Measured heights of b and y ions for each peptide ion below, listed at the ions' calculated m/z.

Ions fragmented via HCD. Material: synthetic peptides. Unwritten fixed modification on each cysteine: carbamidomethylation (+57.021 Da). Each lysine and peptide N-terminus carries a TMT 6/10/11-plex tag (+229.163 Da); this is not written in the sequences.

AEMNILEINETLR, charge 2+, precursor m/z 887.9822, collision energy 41
175.119,0.520 y1; 288.203,0.080 y2; 301.207,0.290 b1; 389.251,0.170 y3; 430.250,0.490 b2; 518.293,0.110 y4
561.290,0.240 b3; 632.336,0.090 y5; 675.333,1.000 b4; 745.420,0.300 y6; 788.417,0.710 b5; 874.463,0.170 y7
901.501,0.360 b6; 987.547,0.220 y8; 1030.544,0.650 b7; 1100.631,0.130 y9; 1143.628,0.080 b8; 1214.674,0.170 y10
1345.714,0.230 y11; 1386.714,0.040 b10; 1474.757,0.160 y12

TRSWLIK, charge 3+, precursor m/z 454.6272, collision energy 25
244.163,0.250 b2^2+; 245.184,0.110 y2^2+; 287.679,0.240 b3^2+; 376.276,0.850 y1; 380.719,0.120 b4^2+; 437.261,0.280 b5^2+
489.360,1.000 y2; 493.803,0.240 b6^2+; 788.523,0.130 y4; 873.514,0.050 b5; 875.555,0.080 y5; 986.598,0.030 b6

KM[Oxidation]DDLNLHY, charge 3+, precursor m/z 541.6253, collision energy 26
182.081,0.020 y1; 319.140,0.130 y2; 425.249,0.040 b3^2+; 432.224,0.010 y3; 482.762,0.060 b4^2+; 539.304,0.040 b5^2+
596.326,0.410 b6^2+; 652.868,1.000 b7^2+; 659.351,0.020 y5; 721.397,0.030 b8^2+; 774.378,0.010 y6

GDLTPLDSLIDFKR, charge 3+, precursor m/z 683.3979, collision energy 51
175.119,0.320 y1; 287.192,0.100 b1; 340.226,0.090 y3^2+; 402.219,1.000 b2; 515.303,0.310 b3; 532.377,0.020 y2
554.340,0.020 y7^2+; 616.350,0.320 b4; 679.445,0.080 y3; 794.472,0.020 y4; 826.487,0.010 b6; 907.556,0.010 y5
941.514,0.050 b7; 1107.672,0.020 y7

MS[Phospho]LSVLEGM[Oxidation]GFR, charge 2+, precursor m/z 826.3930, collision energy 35
175.119,0.650 y1; 322.187,0.210 y2; 361.211,1.000 b1; 379.209,0.340 y3; 528.209,0.180 b2; 583.266,0.260 y5
712.308,0.090 y6; 825.392,0.110 y7; 827.394,0.100 b5; 924.461,0.080 y8; 940.478,0.130 b6; 1011.493,0.130 y9
1069.520,0.170 b7; 1124.577,0.190 y10

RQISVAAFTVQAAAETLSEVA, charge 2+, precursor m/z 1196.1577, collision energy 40
189.123,0.030 y2; 386.271,0.070 b1; 514.330,0.040 b2; 627.414,0.050 b3; 651.890,0.310 b10^2+; 714.446,0.040 b4
715.919,1.000 b11^2+; 751.438,0.700 b12^2+; 786.957,0.480 b13^2+; 813.514,0.090 b5; 822.475,0.190 b14^2+; 884.552,0.120 b6
886.996,0.200 b15^2+; 937.520,0.060 b16^2+; 955.589,0.180 b7; 1102.657,0.170 b8; 1203.705,0.160 b9; 1302.773,0.180 b10
1430.832,0.090 b11; 1501.869,0.040 b12; 1572.906,0.040 b13; 1643.943,0.020 b14